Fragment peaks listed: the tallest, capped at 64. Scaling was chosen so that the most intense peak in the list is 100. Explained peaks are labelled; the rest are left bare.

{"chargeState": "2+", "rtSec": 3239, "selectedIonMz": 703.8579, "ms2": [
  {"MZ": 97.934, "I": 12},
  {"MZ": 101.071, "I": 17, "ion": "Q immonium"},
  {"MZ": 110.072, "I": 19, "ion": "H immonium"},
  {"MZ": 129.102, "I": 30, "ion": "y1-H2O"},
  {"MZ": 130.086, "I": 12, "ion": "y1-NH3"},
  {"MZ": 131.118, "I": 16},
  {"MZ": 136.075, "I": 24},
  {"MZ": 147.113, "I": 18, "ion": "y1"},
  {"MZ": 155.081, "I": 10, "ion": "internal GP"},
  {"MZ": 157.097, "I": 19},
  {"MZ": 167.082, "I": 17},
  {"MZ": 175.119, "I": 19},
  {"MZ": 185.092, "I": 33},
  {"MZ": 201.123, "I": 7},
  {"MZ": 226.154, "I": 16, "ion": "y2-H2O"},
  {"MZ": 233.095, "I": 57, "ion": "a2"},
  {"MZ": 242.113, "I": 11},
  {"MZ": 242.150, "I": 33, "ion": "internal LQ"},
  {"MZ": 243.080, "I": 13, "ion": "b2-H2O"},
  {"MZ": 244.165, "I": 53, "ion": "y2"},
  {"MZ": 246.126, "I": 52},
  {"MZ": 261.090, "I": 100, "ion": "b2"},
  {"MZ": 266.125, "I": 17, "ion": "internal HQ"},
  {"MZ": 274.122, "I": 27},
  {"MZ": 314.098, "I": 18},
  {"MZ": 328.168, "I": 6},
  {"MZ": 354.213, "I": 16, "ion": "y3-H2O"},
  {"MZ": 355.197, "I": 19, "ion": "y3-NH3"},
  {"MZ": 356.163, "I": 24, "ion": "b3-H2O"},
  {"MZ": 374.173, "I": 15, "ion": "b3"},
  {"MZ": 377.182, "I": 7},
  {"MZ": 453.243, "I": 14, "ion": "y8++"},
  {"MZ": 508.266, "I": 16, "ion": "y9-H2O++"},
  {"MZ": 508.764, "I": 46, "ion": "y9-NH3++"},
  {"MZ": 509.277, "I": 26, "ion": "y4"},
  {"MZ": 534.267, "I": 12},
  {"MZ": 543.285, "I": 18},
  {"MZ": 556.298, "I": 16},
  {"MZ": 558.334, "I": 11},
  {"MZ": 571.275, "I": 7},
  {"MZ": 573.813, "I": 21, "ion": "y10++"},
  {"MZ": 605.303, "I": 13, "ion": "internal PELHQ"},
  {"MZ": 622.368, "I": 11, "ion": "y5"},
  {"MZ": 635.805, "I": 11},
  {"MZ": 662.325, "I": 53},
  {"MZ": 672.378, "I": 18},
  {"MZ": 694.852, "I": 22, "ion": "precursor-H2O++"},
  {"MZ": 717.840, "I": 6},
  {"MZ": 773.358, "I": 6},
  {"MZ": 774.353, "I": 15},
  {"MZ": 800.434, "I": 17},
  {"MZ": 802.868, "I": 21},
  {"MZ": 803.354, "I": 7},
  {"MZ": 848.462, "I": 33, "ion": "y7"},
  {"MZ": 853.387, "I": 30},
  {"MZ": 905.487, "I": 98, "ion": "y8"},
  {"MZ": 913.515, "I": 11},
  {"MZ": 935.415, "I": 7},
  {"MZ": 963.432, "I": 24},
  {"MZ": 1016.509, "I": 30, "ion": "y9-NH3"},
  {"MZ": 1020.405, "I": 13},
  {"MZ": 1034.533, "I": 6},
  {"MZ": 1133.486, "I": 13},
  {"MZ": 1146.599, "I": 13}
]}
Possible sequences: {"EMLQGPELHQPK": "secure"}
Molecular formula: C61H99N17O19S; Backbone bonds with an ion: 8 of 11; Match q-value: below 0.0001; Protein: Multifunctional fusion protein (NEMVEDRAFT_v1g186547, A7S7A5); Organism: Nematostella vectensis; Observed mass: 1405.701 Da

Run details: The origin of the sample is Nematostella vectensis. The protein sample was treated with trypsin for digestion. Note that the data were acquired on Q Exactive with HCD fragmentation.